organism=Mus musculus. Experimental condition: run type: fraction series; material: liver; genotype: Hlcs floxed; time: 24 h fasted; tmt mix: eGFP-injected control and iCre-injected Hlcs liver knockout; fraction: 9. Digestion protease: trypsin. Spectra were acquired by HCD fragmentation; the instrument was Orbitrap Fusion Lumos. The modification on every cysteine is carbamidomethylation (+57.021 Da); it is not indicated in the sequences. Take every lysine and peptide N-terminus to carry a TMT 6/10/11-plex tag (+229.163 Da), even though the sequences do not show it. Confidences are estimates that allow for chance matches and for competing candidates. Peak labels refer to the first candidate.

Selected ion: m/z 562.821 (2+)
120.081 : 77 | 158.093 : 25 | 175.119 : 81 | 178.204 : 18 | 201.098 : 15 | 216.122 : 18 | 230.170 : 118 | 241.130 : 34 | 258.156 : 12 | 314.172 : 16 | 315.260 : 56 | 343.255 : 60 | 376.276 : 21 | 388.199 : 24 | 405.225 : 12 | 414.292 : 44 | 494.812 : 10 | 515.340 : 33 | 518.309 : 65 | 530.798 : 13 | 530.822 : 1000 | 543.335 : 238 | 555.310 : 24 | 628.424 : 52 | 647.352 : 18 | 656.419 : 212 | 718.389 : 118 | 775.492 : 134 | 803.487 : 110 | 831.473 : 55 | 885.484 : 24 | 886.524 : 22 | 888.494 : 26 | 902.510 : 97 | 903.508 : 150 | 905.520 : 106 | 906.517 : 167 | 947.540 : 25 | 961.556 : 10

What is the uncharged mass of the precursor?
The neutral mass is 1123.627 Da, from (m/z − 1.00728) × 2.

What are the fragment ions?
{"y1 +R": 175.119, "b1 +I": 343.255, "b2 +A": 414.292, "b3 +E": 543.335, "b4 +I": 656.419, "b5 +F": 803.487, "y1-NH3": 158.093, "y2-CH4SO": 258.156, "y3-CH4SO": 405.225, "y4-CH4SO": 518.309, "y5-CH4SO": 647.352, "y6-CH4SO": 718.389, "b6-CH4SO": 886.524, "a1": 315.260, "a3": 515.340, "a4": 628.424, "a5": 775.492, "precursor-CH4SO^2": 530.822, "AEI internal": 314.172, "imm F": 120.081, "cleaved tag": 230.170}

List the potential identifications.
IAEIFM[Oxidation]R
ID confidence: secure, 99%
Next best: none

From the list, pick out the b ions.
b1, b2, b3, b4 and b5.

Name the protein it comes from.
Peroxisomal 2,4-dienoyl-CoA reductase [(3E)-enoyl-CoA-producing] (Decr2, Q9WV68), residues 44 to 50.

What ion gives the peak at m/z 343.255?
The signal at m/z 343.255 corresponds to b1, namely the first residue (I), charge 1+.

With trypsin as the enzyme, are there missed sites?
Zero missed sites.